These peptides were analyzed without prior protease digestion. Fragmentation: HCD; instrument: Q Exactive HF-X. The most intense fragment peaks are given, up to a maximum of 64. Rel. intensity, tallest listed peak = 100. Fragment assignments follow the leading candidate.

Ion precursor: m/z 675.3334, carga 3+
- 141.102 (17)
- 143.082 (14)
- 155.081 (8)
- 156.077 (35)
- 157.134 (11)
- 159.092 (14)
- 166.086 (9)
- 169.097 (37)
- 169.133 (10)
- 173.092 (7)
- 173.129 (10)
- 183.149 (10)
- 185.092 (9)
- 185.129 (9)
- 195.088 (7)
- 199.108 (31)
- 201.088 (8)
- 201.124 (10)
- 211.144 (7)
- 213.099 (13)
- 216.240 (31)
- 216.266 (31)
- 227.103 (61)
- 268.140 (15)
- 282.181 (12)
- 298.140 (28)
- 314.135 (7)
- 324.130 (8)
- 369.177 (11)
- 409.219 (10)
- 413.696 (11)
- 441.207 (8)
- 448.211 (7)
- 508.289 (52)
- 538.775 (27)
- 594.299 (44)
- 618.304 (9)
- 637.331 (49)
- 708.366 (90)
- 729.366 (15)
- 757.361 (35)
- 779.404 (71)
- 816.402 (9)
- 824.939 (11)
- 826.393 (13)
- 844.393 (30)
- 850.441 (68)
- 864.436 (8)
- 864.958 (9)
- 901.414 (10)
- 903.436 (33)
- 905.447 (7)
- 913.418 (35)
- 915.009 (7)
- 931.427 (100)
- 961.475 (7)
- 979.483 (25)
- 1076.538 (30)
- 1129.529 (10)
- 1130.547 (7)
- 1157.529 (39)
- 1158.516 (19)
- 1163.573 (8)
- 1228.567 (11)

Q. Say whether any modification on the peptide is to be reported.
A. Modifications to report: none.

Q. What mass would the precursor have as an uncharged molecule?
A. Neutral mass: 2022.978 Da; formula: (m/z − 1.00728) × 3.

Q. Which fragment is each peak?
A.
143.082,int(AA)
166.086,y(1)
173.092,int(EA-CO)
185.092,int(SP)
199.108,int(PT)
201.088,int(EA)
227.103,int(PE)
268.140,b(2)-NH3
298.140,int(PEA)
314.135,int(SPE)
369.177,int(PEAA)
409.219,y(3)
508.289,y(4)
538.775,y(10)^2
594.299,b(5)-NH3
637.331,y(5)
708.366,y(6)
757.361,b(6)-NH3
779.404,y(7)
844.393,b(7)-NH3
850.441,y(8)
931.427,b(8)-NH3
961.475,y(9)-H2O
979.483,y(9)
1076.538,y(10)
1157.529,b(10)-NH3
1163.573,y(11)
1228.567,b(11)-NH3

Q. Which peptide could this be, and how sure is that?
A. QRPTQYSSPEAAAEVRSF
How sure: very strong, 99%

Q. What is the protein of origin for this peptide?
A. Pupal cuticle protein Edg-78E (HERILL_LOCUS13156, A0A7R8V1D0), residues 17 to 34.